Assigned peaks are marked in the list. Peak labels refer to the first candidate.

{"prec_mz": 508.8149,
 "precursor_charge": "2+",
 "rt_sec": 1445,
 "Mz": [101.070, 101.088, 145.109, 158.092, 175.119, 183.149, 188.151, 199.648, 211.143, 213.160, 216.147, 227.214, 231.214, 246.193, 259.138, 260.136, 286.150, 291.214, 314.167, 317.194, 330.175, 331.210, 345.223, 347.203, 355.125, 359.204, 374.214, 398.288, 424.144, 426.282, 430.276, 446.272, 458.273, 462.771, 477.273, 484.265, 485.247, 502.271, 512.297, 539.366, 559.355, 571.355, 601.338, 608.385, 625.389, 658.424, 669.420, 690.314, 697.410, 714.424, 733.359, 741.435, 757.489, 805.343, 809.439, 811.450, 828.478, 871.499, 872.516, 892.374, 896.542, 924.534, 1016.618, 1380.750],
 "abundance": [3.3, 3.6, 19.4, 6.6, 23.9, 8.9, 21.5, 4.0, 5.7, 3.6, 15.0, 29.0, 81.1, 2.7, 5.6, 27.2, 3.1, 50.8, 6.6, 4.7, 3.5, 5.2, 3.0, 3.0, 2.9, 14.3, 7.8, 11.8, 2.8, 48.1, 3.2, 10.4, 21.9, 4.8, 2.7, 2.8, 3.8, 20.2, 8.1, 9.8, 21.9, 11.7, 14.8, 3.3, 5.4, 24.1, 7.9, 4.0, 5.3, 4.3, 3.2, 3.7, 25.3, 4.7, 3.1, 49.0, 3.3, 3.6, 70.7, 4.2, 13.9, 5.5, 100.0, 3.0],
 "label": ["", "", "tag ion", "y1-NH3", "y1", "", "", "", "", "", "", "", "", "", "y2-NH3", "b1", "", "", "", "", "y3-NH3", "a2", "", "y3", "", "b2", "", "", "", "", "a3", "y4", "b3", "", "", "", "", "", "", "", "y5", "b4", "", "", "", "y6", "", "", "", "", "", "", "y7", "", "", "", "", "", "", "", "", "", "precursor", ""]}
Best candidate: (itraq4)-DVVIVATR [near certain, 99%]
Modified residues: an iTRAQ 4-plex tag on the N-terminus; Elemental formula: C42[13C]3H81N12[15N]O13; Calculated mass: 1015.6148 Da; Bonds covered: 6 of 7; Residues the ladder does not order: A6-T7
Probably mixed in: (itraq4)-DRLPANLVQAQR (3+), giving y3 374.214, y4 502.271, y5 601.338, b5 697.410, y6 714.424, b6 811.450, b7 924.534

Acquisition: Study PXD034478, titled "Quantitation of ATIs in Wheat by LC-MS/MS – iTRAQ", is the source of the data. The study's record names Triticum aestivum and Triticum turgidum subsp. durum. Experimental condition: material: wholemeal flour (grain); extract: total extractable protein (50% 1-propanol, Tris-HCl, DTT), tryptic peptides; itraq mix: control cultivar (114, 116) and ATI-silenced line (115, 117). The protein sample was treated with trypsin for digestion. Mass spectrometer used: Q Exactive HF.